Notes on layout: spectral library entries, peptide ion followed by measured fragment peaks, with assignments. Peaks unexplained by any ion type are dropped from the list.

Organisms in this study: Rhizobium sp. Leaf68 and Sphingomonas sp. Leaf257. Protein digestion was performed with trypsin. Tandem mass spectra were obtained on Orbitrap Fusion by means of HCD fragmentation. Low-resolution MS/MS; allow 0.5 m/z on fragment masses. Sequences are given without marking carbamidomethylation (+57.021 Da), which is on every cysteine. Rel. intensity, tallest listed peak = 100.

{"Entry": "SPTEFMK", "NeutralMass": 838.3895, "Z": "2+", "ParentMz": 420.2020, "peaks": [[120.06, 13, "Imm-F"], [129.11, 44, "y1-H2O+"], [147.07, 54, "y1+"], [157.00, 77, "a2+"], [185.14, 38, "b2+"], [260.16, 4, "y2-H2O+"], [268.18, 7, "b3-H2O+"], [278.17, 44, "y2+"], [328.21, 11, "y5++"], [376.74, 98, "y6++"], [397.11, 5, "b4-H2O+"], [411.27, 6, "precursor-H2O++"], [425.26, 57, "y3+"], [426.10, 6, "y3+ isotope"], [534.29, 4, "a5+"], [536.34, 13, "y4-H2O+"], [544.19, 4, "b5-H2O+"], [554.28, 40, "y4+"], [637.31, 8, "y5-H2O+"], [655.32, 100, "y5+"], [656.26, 13, "y5+ isotope"], [665.33, 17, "a6+"], [734.36, 6, "y6-H2O+"], [752.43, 12, "y6+"]]}
Estimated probability: 0.99

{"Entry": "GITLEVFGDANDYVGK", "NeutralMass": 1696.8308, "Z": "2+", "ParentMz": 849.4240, "peaks": [[120.04, 40, "Imm-F"], [129.14, 43, "y1-H2O+"], [136.06, 50, "Imm-Y"], [143.06, 35, "a2+"], [171.09, 29, "b2+"], [204.09, 60, "y2+"], [254.15, 100, "b3-H2O+"], [272.10, 71, "b3+"], [303.16, 38, "y3+"], [357.25, 25, "a4+"], [466.19, 41, "y4+"], [496.38, 26, "b5-H2O+"], [514.32, 33, "b5+"], [595.34, 29, "b6-H2O+"], [613.37, 43, "b6+"], [881.33, 25, "y8+"], [938.28, 25, "y9+"], [1085.40, 63, "y10+"]]}
Estimated probability: 0.99

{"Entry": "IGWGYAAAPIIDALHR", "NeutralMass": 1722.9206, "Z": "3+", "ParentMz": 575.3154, "peaks": [[136.10, 10, "Imm-Y"], [143.07, 8, "a2+"], [159.04, 78, "Imm-W"], [171.08, 11, "b2+"], [175.06, 15, "y1+"], [306.12, 14, "y5++"], [312.22, 9, "y2+"], [357.19, 7, "b3+"], [414.21, 19, "b4+"], [419.25, 9, "y7++"], [425.27, 11, "y3+"], [458.92, 7, "y8-H2O++"], [467.89, 92, "y8++"], [496.29, 36, "y4+"], [497.21, 6, "y4+ isotope"], [503.25, 21, "y9++"], [538.91, 9, "y10++"], [549.32, 7, "a5+"], [611.30, 44, "y5+"], [612.29, 9, "y5+ isotope"], [655.93, 6, "y12++"], [684.47, 8, "y13++"], [719.36, 6, "b7+"], [724.41, 53, "y6+"], [725.39, 16, "y6+ isotope"], [772.35, 7, "b8-H2O+"], [790.39, 9, "b8+"], [837.60, 17, "y7+"], [934.57, 100, "y8+"], [935.51, 32, "y8+ isotope"], [1005.65, 15, "y9+"], [1006.68, 6, "y9+ isotope"], [1076.63, 12, "y10+"], [1077.60, 5, "y10+ isotope"]]}
Estimated probability: 0.99